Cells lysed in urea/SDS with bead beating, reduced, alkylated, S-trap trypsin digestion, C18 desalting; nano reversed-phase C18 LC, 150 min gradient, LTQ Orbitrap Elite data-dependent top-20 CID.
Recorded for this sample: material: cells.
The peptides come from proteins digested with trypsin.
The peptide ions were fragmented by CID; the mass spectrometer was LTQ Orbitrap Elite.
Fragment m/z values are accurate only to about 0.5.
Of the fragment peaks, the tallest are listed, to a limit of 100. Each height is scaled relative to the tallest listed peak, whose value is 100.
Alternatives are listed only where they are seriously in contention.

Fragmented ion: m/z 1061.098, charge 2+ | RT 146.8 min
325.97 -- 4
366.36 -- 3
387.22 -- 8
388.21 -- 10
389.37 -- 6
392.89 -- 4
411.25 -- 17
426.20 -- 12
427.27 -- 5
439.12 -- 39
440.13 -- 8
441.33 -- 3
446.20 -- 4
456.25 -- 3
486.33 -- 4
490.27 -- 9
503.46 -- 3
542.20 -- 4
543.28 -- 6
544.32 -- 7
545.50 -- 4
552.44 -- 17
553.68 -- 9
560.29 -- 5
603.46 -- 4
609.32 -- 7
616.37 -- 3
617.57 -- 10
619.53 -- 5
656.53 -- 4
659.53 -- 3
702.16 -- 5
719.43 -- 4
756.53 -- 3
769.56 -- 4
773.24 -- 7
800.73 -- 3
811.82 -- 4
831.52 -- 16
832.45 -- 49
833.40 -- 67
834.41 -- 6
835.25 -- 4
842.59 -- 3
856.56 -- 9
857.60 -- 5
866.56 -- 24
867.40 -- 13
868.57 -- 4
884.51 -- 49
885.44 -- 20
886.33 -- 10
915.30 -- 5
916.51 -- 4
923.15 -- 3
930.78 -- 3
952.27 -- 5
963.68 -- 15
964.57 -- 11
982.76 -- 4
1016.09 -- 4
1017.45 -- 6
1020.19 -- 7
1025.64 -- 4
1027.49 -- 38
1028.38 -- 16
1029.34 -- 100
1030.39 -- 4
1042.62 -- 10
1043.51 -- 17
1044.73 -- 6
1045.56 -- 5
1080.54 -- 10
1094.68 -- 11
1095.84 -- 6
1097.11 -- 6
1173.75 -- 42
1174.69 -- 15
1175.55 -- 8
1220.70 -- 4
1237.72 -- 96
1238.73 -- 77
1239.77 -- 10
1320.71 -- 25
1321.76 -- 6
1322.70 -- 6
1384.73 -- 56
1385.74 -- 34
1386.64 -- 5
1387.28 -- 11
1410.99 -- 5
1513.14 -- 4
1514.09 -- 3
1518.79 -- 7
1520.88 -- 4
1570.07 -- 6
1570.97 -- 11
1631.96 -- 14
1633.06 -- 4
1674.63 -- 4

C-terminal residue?
The residue is arginine (R).

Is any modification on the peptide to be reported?
Yes, namely cyclisation to pyroglutamate on the N-terminus and oxidation on M17.

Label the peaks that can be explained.
1237.72,y11
1238.73,y11 iso1
1384.73,y12
884.51,b8
1173.75,b11-H2O
439.12,b4
1027.49,y9
1385.74,y12 iso1
866.56,b8-H2O
885.44,b8 iso1
552.44,b5
411.25,a4
1028.38,y9 iso1
831.52,y7
963.68,b9-H2O
1631.96,b15
1094.68,b10
856.56,a8
490.27,y4
440.13,b4 iso1
609.32,b6
1518.79,b14
1095.84,b10 iso1
619.53,y11 2+
719.43,b7-H2O
1633.06,b15 iso1
1220.70,y11-NH3
603.46,y5

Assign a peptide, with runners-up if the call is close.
{"[Gln->pyro-Glu]-QVDILGKFPLPVEVIPM[Oxidation]AR": "very strong, 99%"}

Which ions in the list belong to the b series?
b4, b5, b6, b8, b10, b14 and b15.

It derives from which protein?
Ribose-5-phosphate isomerase A (rpiA, P0A7Z2), residues 122 to 140.